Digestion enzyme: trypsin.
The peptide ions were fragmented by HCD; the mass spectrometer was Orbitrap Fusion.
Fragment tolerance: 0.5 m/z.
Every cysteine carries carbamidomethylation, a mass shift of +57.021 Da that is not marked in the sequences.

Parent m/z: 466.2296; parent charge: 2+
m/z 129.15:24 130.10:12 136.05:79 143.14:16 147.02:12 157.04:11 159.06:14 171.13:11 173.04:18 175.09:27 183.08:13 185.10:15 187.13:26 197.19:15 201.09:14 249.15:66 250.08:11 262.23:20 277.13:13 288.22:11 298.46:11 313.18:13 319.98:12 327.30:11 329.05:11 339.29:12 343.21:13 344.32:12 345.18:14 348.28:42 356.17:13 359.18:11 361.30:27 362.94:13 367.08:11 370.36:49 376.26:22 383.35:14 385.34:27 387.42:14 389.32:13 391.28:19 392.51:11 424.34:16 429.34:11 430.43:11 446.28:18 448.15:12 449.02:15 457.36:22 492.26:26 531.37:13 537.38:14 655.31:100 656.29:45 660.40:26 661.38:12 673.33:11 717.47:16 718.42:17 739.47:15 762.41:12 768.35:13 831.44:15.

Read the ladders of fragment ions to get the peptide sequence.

A precursor at m/z 466.2296 with charge 2+ means a neutral mass of 930.445 Da.

y ladder from the C-terminus, baseline water + proton = 19.018:
y1 175.09: +156.07 = R
y2 262.23: +87.14 = S
y3 391.28: +129.05 = E
y4 492.26: +100.98 = T
y5 655.31: +163.05 = Y
y6 768.35: +113.04 = L/I
MH+ exceeds the last y ion by 163.10, corresponding to Y

The peptide that matches is YIYTESR, with a calculated mass of 930.445 Da. The ladders do not distinguish L from I.

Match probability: 0.99
Peak identities: y1-H2O (157.04), y1 (175.09), a2 (249.15), y2 (262.23), b2 (277.13), y3 (391.28), precursor-H2O^2+ (457.36), y4 (492.26), y5 (655.31), y5 M+1 (656.29), y6 (768.35)